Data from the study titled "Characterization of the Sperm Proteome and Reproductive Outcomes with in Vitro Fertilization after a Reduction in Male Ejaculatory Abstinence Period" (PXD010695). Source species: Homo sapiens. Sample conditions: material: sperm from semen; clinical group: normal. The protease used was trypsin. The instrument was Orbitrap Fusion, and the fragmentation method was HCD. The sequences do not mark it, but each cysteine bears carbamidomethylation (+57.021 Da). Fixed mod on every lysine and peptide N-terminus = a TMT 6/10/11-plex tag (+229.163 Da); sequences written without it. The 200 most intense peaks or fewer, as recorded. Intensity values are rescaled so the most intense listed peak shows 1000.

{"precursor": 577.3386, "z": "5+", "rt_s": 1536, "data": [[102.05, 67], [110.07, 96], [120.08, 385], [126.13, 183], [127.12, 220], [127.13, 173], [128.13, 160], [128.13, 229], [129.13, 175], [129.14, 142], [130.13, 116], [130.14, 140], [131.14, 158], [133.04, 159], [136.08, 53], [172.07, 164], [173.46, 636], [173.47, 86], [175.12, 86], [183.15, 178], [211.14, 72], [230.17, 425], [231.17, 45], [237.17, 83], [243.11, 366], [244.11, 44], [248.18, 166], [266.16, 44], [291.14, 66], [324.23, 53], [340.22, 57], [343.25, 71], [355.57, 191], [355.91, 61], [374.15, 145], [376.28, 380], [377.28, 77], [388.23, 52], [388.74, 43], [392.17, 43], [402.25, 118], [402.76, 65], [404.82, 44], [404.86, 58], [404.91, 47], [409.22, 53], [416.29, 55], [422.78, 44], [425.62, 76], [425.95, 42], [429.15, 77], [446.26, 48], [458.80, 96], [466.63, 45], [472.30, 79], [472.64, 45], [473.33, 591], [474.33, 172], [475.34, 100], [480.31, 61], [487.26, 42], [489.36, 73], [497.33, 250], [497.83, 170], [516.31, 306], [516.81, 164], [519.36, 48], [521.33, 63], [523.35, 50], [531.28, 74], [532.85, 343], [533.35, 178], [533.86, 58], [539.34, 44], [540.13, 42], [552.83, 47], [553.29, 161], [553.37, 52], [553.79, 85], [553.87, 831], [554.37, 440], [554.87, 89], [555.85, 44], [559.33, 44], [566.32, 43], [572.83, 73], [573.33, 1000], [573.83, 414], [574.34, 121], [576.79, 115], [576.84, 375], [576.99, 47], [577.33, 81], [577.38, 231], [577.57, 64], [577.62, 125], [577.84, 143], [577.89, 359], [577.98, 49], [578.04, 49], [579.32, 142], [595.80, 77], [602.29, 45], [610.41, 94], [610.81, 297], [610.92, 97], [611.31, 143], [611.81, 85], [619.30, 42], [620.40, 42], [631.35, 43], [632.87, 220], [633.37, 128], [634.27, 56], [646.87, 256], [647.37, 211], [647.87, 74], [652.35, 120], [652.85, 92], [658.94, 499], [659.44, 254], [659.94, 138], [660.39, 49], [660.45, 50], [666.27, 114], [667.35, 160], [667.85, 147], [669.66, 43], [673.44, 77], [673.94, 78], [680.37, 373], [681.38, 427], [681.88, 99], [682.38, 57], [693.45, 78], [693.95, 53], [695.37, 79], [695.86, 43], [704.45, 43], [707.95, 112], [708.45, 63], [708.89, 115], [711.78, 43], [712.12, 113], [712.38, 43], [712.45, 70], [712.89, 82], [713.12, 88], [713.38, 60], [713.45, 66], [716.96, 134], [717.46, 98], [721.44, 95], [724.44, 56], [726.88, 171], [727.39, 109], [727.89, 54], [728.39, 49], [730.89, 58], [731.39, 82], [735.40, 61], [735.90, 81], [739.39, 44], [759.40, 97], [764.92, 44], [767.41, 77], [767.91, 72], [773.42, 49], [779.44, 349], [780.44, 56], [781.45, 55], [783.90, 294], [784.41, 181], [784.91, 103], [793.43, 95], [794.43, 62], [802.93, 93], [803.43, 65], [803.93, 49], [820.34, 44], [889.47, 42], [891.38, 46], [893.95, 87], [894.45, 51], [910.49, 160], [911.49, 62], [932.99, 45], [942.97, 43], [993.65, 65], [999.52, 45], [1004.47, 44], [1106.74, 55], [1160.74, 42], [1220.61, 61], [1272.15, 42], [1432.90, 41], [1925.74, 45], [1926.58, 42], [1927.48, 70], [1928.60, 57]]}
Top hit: SKELDNFCNPIIYKPK (confidence 0.99)
Modified residues: only the fixed ones; Monoisotopic mass: 2881.6547 Da; Bonds covered: 12 of 15; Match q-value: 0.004; Protein match: Heat shock 70 kDa protein 4L (HSPA4L, O95757); Location: 775-790; Organism: Homo sapiens; Neutral mass: 2881.657 Da; Residues the ladder does not order: S1-E3, Y13-K14
Assignments: 573.33: b6++ | 553.87: y5++ | 473.33: y2 | 658.94: y7++ | 554.37: y5++ iso1 | 230.17: intact tag | 573.83: b6++ iso1 | 120.08: imm(F) | 376.28: y1 | 516.31: b5++ | 783.90: b9++ | 646.87: b7++ | 659.44: y7++ iso1 | 497.33: y4++ | 128.13: reporter ion | 127.12: reporter ion | 647.37: b7++ iso1 | 126.13: reporter ion | 784.41: b9++ iso1 | 129.13: reporter ion | 127.13: reporter ion | 474.33: y2 iso1 | 726.88: b8++ | 497.83: y4++ iso1 | 516.81: b5++ iso1 | 128.13: reporter ion | 133.04: imm(C(cam)) | 131.14: reporter ion | 129.14: reporter ion | 130.14: reporter ion | 659.94: y7++ iso2 | 574.34: b6++ iso2 | 402.25: b3++ | 130.13: reporter ion | 727.39: b8++ iso1 | 784.91: b9++ iso2 | 610.92: y6++ iso1 | 458.80: b4++ | 610.41: y6++ | 554.87: y5++ iso2 | 237.17: y2++ | 377.28: y1 iso1 | 647.87: b7++ iso2 | 102.05: imm(E) | 993.65: y4 | 402.76: b3++ iso1 | 1106.74: y5 | 727.89: b8++ iso2 | 324.23: internal-PII | 136.08: imm(Y) | 660.45: y7++ iso3 | 728.39: b8++ iso3 | 231.17: intact tag iso1